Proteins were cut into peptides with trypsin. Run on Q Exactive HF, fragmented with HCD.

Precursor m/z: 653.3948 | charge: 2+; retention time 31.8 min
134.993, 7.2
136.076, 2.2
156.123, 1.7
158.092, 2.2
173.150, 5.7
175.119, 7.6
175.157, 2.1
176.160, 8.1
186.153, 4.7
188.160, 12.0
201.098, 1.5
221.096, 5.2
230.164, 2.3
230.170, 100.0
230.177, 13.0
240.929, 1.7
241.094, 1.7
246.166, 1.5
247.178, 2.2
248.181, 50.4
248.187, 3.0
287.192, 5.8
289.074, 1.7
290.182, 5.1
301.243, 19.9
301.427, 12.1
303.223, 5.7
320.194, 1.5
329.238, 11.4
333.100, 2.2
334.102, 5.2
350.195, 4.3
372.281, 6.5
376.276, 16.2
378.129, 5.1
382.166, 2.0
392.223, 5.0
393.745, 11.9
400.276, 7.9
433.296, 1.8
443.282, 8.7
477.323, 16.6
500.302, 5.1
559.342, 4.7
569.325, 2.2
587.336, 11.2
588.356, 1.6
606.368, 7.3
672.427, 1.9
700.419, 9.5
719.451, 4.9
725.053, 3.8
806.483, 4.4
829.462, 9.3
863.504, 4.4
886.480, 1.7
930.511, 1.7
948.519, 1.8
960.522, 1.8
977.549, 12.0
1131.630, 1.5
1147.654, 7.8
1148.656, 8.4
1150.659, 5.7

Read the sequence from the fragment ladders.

Since the precursor at m/z 653.3948 has charge 2+, its neutral mass is 1304.775 Da.

y ladder, read from the C-terminal end, beginning with water plus a proton (19.018):
y1 376.276: +357.258 = K(+229.16)
y2 477.323: +101.047 = T
y3 606.368: +129.045 = E
y4 719.451: +113.083 = L/I
y5 806.483: +87.032 = S
y6 863.504: +57.021 = G
y7 977.549: +114.045 = N
Subtracting the last y ion from MH+: 328.23 = V with the terminal +229.16

Series: b; read from: N-terminus; start: a proton (1.007):
b1 329.238: +328.231 = V with the terminal +229.16
b2 443.282: +114.044 = N
b3 500.302: +57.020 = G
b4 587.336: +87.034 = S
b5 700.419: +113.083 = L/I
b6 829.462: +129.043 = E
b7 930.511: +101.049 = T
Remaining mass between the last b ion and MH+ - H2O: 357.26 = K(+229.16)

With a calculated mass of 1304.771 Da, (tmt)-VNGSLETK(tmt) is the matched peptide. Note that the steps do not separate L from I.

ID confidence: 0.99
Fragment ions: 230.170 (tag ion) | 301.243 (a1) | 329.238 (b1) | 376.276 (y1) | 443.282 (b2) | 477.323 (y2) | 500.302 (b3) | 559.342 (a4) | 569.325 (b4-18) | 587.336 (b4) | 588.356 (y3-18) | 606.368 (y3) | 672.427 (a5) | 700.419 (b5) | 719.451 (y4) | 806.483 (y5) | 829.462 (b6) | 863.504 (y6) | 930.511 (b7) | 960.522 (y7-17) | 977.549 (y7)